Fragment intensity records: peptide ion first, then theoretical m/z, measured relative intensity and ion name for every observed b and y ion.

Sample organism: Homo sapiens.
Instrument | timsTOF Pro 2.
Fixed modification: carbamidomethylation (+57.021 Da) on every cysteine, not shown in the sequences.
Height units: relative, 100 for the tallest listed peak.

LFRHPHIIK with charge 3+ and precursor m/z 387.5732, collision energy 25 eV
260.197/31 <y2>
277.664/72 <b4²⁺>
304.200/64 <y5²⁺>
326.190/66 <b5²⁺>
372.729/60 <y6²⁺>
373.281/48 <y3>
394.719/64 <b6²⁺>
417.261/50 <b3>
451.261/80 <b7²⁺>
510.340/57 <y4>
524.314/68 <y8²⁺>
554.320/100 <b4>
607.393/85 <y5>
651.373/31 <b5>
788.431/56 <b6>
901.516/15 <b7>

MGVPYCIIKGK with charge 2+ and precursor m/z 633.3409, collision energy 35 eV
288.138/29 <b3>
332.229/33 <y3>
385.190/10 <b4>
445.313/25 <y4>
558.397/14 <y5>
718.428/33 <y6>
821.368/16 <b7>
881.491/37 <y7>
934.453/8 <b8>
978.544/100 <y8>
1077.613/21 <y9>
1134.634/16 <y10>

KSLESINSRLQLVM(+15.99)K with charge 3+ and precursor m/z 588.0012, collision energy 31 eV
294.148/33 <y2>
329.218/84 <b3>
393.217/45 <y3>
458.261/37 <b4>
552.813/64 <y9²⁺>
609.355/65 <y10²⁺>
628.852/64 <b11²⁺>
634.359/18 <y5>
652.871/68 <y11²⁺>
717.393/45 <y12²⁺>
734.928/33 <b13²⁺>
773.935/40 <y13²⁺>
808.445/33 <b14²⁺>
817.451/100 <y14²⁺>
1128.637/19 <b10>
1369.780/30 <b12>

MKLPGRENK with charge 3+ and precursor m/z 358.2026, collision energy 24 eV
261.156/38 <y2>
350.690/97 <y6²⁺>
373.227/26 <b3>
471.280/53 <y8²⁺>
546.299/21 <y4>
603.321/98 <y5>
683.402/35 <b6>
700.374/100 <y6>
813.458/31 <y7>

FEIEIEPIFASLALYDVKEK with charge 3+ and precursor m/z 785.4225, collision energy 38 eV
277.118/89 <b2>
391.208/59 <y6²⁺>
404.250/52 <y3>
503.319/47 <y4>
519.245/7 <b4>
583.327/38 <y10²⁺>
618.346/88 <y5>
632.329/41 <b5>
692.380/57 <y12²⁺>
781.409/89 <y6>
797.448/100 <y14²⁺>
858.424/33 <b7>
861.969/56 <y15²⁺>
894.493/53 <y7>
918.511/32 <y16²⁺>
965.530/44 <y8>
983.033/48 <y17²⁺>
1039.575/88 <y18²⁺>
1040.056/68 <b18²⁺>
1078.614/18 <y9>
1165.646/28 <y10>
1236.683/25 <y11>
1496.836/28 <y13>

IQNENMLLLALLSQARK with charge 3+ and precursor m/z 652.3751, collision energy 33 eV
303.214/78 <y2>
443.777/33 <y8²⁺>
500.319/43 <y9²⁺>
502.310/32 <y4>
589.342/95 <y5>
702.426/84 <y6>
730.319/42 <b6>
735.945/95 <y13²⁺>
800.466/100 <y14²⁺>
815.510/72 <y7>
843.403/65 <b7>
857.488/85 <y15²⁺>
886.547/85 <y8>
921.517/78 <y16²⁺>
956.487/66 <b8>
999.631/60 <y9>
1069.571/25 <b9>
1112.715/27 <y10>
1140.608/47 <b10>
1225.799/71 <y11>
1253.692/62 <b11>
1470.882/7 <y13>

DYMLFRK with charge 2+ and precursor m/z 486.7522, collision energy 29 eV
279.098/27 <b2>
303.214/45 <y2>
410.138/54 <b3>
450.282/37 <y3>
563.366/58 <y4>
694.407/100 <y5>
826.392/19 <b6>

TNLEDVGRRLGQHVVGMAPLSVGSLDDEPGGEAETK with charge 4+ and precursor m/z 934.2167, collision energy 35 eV
248.160/44 <y2>
377.203/42 <y3>
394.693/58 <y8²⁺>
448.240/73 <y4>
459.214/66 <y9²⁺>
573.251/27 <b5>
577.283/38 <y5>
630.783/46 <y12²⁺>
634.304/41 <y6>
674.299/65 <y13²⁺>
691.326/18 <y7>
702.810/32 <y14²⁺>
729.341/81 <b7>
788.378/37 <y8>
795.860/57 <y16²⁺>
917.421/20 <y9>
936.447/51 <y19²⁺>
1032.448/48 <y10>
1072.573/34 <b20²⁺>
1080.012/44 <y22²⁺>
1116.089/46 <b21²⁺>
1129.547/100 <y23²⁺>
1147.475/53 <y11>
1154.628/37 <b10>
1165.624/63 <b22²⁺>
1237.650/50 <b24²⁺>
1260.559/27 <y12>
1347.591/21 <y13>
1404.613/28 <y14>
1473.740/43 <b28²⁺>
1503.681/17 <y15>
1590.713/10 <y16>

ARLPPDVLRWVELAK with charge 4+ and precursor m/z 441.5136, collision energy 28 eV
341.230/80 <b3>
375.219/10 <b7²⁺>
602.851/41 <b10²⁺>
650.362/100 <b6>
663.382/77 <y11²⁺>
749.430/37 <b7>
768.451/31 <y13²⁺>
901.525/69 <y7>
1014.609/50 <y8>

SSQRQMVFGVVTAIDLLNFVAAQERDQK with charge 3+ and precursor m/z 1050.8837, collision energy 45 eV
275.171/73 <y2>
409.203/83 <b7²⁺>
511.248/90 <b9²⁺>
546.299/42 <y4>
560.782/94 <b10²⁺>
596.309/84 <y10²⁺>
653.331/51 <y11²⁺>
718.330/100 <b6>
752.901/63 <b14²⁺>
810.414/6 <b15²⁺>
817.398/36 <b7>
866.956/87 <b16²⁺>
874.438/64 <y7>
945.475/49 <y8>
964.467/29 <b8>
1021.488/48 <b9>
1044.543/10 <y9>
1103.588/90 <b20²⁺>
1120.557/39 <b10>
1167.626/6 <y21²⁺>
1191.612/87 <y10>
1219.625/50 <b11>
1418.739/23 <y12>

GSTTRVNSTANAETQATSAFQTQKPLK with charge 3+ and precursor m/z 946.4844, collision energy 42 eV
357.250/35 <y3>
574.327/48 <y10²⁺>
602.326/48 <b6>
613.403/41 <y5>
645.308/45 <b13²⁺>
714.451/25 <y6>
716.369/34 <b7>
759.861/100 <b15²⁺>
839.444/49 <y15²⁺>
842.509/29 <y7>
924.938/31 <b19²⁺>
989.578/20 <y8>
1089.528/13 <b11>
1147.647/21 <y10>
1177.054/35 <b23²⁺>
1241.102/47 <b24²⁺>
1248.695/55 <y11>
1447.790/28 <y13>
1518.714/20 <b15>
1690.799/26 <b17>